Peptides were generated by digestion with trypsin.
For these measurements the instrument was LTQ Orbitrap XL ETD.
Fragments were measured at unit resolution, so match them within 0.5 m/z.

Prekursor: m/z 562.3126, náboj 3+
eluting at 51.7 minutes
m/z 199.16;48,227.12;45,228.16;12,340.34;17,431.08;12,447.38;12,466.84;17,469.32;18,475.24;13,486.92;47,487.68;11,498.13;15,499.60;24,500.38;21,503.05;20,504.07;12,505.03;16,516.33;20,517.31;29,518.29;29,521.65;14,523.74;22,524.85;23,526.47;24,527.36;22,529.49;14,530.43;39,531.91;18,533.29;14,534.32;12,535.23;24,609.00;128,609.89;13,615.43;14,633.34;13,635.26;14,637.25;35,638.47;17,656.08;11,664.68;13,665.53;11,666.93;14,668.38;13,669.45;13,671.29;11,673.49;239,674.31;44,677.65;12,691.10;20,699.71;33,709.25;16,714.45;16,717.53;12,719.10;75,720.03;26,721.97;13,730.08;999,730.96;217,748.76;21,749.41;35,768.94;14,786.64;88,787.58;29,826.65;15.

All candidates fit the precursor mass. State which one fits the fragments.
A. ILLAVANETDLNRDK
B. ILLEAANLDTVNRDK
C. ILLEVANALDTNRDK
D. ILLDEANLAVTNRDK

Candidate C: ILLEVANALDTNRDK. A count of matched b and y ions gives 7 for A, 8 for B, 13 for C and 9 for D.

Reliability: 0.99
What each peak is:
* 199.16 = a2
* 227.12 = b2
* 523.74 = y9^2+
* 609.00 = y11^2+
* 673.49 = y12^2+
* 730.08 = y13^2+
* 786.64 = y14^2+